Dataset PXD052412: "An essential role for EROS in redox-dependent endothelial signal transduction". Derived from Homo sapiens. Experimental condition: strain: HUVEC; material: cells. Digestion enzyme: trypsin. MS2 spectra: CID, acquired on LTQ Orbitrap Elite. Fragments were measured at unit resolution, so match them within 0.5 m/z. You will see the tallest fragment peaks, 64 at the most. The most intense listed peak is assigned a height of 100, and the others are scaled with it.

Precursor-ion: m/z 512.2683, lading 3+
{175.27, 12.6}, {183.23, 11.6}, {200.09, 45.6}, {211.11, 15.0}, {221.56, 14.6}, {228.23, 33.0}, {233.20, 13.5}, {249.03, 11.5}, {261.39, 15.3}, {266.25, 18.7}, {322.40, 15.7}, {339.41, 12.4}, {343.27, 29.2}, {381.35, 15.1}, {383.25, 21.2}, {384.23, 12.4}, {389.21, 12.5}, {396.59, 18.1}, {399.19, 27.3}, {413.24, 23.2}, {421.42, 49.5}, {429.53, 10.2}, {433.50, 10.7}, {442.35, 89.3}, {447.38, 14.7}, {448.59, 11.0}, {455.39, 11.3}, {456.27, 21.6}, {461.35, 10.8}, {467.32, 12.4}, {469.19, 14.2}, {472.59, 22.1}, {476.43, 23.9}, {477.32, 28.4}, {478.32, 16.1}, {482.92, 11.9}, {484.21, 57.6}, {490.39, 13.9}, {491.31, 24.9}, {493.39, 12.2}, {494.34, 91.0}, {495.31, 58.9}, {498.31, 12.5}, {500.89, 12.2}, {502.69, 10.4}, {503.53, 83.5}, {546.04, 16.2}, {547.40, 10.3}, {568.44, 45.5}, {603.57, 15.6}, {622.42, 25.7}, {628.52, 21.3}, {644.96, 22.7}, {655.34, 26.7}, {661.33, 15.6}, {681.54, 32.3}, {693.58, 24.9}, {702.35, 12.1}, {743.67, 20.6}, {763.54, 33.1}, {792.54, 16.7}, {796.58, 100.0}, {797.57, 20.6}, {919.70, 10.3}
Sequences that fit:
- VFFDIAVDGEPLGR (99%)
Modifications: none | Formula: C71H107N17O21 | Calculated monoisotopic mass: 1533.7827 Da | Error: +0.2 ppm | Bond coverage: 8 of 13 | From protein: Peptidyl-prolyl cis-trans isomerase A (PPIA, P62937) | Protein positions: 6-19 | Protein's organism: Homo sapiens | Termini: one end was not made by the enzyme | Order not fixed by the main ion series: V1-F2, F3-I5, P11-G13
Peak labels:
mz,ion
175.27,y1
442.35,y4
482.92,b9(2+)
491.31,b4-H2O
547.40,b10(2+)
622.42,b5
628.52,y6
644.96,y12(2+)
693.58,b6
743.67,y7
792.54,b7